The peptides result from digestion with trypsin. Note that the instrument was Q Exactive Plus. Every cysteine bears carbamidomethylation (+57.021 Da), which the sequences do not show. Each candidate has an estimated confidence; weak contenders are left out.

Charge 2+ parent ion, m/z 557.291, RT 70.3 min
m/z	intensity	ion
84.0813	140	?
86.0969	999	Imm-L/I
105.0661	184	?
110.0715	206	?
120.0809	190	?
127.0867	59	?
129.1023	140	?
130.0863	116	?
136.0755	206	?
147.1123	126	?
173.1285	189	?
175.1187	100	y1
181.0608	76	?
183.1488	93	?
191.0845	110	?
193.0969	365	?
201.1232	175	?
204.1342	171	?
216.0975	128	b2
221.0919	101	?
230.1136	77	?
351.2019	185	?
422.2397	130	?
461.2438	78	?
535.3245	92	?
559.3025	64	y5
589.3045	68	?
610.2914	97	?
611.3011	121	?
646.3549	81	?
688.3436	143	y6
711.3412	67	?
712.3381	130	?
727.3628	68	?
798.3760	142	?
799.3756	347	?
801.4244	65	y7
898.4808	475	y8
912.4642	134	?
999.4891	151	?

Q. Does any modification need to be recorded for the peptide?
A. None to report.

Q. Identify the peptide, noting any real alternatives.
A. SQPLEMVGPR
Match confidence: 99%

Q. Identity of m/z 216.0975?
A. At m/z 216.0975: b2, corresponding to the first 2 residues (SQ), charge 1+.